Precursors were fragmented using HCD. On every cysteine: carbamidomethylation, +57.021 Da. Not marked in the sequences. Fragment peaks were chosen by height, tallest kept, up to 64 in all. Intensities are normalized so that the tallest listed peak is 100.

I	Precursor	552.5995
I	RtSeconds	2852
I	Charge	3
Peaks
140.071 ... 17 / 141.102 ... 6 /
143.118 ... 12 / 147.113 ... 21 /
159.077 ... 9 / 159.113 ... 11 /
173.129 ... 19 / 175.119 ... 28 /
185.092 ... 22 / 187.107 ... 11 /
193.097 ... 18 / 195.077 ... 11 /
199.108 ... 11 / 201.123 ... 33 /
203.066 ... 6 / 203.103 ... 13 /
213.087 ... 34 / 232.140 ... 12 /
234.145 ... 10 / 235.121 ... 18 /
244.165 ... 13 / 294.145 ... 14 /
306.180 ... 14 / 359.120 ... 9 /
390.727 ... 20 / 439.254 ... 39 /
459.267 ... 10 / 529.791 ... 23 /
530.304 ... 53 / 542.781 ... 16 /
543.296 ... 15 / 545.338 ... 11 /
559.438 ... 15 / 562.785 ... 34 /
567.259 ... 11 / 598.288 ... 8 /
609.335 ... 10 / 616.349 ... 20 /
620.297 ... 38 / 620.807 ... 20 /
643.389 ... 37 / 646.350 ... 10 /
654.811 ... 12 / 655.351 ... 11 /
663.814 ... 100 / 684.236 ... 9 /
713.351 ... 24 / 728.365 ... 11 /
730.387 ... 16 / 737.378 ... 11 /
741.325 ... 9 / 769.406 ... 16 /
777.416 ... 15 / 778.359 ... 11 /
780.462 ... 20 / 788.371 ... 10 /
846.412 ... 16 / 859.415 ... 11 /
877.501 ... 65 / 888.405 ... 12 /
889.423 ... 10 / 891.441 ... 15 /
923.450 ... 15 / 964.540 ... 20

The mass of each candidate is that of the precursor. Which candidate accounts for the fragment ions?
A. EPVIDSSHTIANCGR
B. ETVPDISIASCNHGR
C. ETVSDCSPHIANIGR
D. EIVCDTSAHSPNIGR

C, peptide ETVSDCSPHIANIGR.

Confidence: 99%
Annotated peaks:
m/z 663.814: y12++
m/z 877.501: y8
m/z 530.304: y5
m/z 439.254: y8++
m/z 620.297: y11++
m/z 643.389: y6
m/z 213.087: b2-H2O
m/z 562.785: y10++
m/z 201.123: TV internal
m/z 175.119: y1
m/z 713.351: y13++
m/z 185.092: SP internal
m/z 964.540: y9
m/z 390.727: y7++
m/z 173.129: TV-CO internal
m/z 235.121: PH internal
m/z 203.103: a2
m/z 232.140: y2
m/z 654.811: y12-H2O++
m/z 159.113: VS-CO internal
m/z 187.107: VS internal
m/z 459.267: y4
m/z 203.066: SD internal